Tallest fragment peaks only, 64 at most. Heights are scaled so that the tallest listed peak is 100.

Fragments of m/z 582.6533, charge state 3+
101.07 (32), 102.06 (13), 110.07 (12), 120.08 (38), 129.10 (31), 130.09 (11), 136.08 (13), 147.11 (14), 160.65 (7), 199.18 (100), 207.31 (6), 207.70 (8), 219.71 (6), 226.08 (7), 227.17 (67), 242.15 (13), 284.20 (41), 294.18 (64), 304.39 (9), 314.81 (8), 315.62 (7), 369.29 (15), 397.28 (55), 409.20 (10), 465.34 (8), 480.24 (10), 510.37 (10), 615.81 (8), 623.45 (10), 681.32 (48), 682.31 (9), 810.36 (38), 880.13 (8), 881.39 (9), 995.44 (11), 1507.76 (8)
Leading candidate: ILLGLLQNAESNADFK
How sure: very strong, 98%
Modifications: none
Molecular formula: C78H128N20O25
Error: +1.2 ppm
Matched intensity: 84%
Bonds covered: 12 of 15
Order not fixed by the main ion series: L3-G4, S11-N12
Peak identities: 147.11 (y1); 294.18 (y2); 409.20 (y3); 480.24 (y4); 681.32 (y6); 810.36 (y7); 881.39 (y8); 995.44 (y9); 227.17 (b2); 397.28 (b4); 510.37 (b5); 623.45 (b6); 129.10 (y1-H2O); 130.09 (y1-NH3); 199.18 (a2); 369.29 (a4); 242.15 (int LQ); 284.20 (int LLG); 101.07 (immonium Q); 102.06 (immonium E); 120.08 (immonium F)

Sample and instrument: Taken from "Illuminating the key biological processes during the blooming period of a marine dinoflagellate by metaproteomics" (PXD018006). Organism: Prorocentrum donghaiense. Conditions of this sample: material: cells (field phytoplankton); setting: coastal sea, dinoflagellate bloom area; extract: tryptic peptides, high-pH reversed-phase fraction. Digestion: trypsin. The measurements used Q Exactive HF as the mass spectrometer and HCD for fragmentation.